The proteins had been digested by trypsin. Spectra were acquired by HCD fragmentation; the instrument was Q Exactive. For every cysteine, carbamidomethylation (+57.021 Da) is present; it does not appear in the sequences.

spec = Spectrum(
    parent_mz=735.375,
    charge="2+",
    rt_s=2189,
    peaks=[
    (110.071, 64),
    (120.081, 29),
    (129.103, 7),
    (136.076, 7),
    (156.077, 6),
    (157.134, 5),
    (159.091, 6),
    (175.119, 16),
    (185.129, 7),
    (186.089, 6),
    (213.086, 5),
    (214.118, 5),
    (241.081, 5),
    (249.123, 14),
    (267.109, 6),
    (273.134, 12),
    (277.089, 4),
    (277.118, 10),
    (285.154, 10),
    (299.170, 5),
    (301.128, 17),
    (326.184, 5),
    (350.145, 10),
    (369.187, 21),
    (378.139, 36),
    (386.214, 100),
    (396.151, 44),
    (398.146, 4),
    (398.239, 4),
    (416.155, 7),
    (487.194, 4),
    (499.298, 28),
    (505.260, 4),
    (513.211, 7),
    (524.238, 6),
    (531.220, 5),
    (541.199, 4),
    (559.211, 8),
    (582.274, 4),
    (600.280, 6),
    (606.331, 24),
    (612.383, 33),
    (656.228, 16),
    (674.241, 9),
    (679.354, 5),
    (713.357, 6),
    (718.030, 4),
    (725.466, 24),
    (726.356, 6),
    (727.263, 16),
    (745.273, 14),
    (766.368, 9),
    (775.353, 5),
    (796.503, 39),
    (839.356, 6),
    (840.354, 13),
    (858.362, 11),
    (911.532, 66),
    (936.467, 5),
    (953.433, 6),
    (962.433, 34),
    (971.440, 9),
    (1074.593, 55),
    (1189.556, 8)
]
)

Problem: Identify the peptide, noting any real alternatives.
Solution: EEHYDALLIPGGR (very high)

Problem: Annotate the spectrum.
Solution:
ion	m/z
imm H	110.07
imm Y	136.08
int. AL-CO	157.13
y1	175.12
int. AL	185.13
b2-H2O	241.08
int. EH	267.11
int. HY-CO	273.13
int. HY	301.13
y4-NH3	369.19
b3-H2O	378.14
y4	386.21
b3	396.15
int. HYD	416.16
int. HYDA	487.19
y5	499.30
a4	531.22
b4-H2O	541.20
b4	559.21
y11(2+)	606.33
y6	612.38
b5-H2O	656.23
b5	674.24
y7	725.47
b6-H2O	727.26
b6	745.27
y8	796.50
b7-H2O	840.35
b7	858.36
y9	911.53
b8-H2O	953.43
b8	971.44
y10	1074.59

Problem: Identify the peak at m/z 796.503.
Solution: You are looking at y8 at m/z 796.503, which corresponds to the last 8 residues (ALLIPGGR), charge 1+.

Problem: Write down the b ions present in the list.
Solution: b3, b4, b5, b6, b7 and b8.

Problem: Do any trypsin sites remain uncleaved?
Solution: No.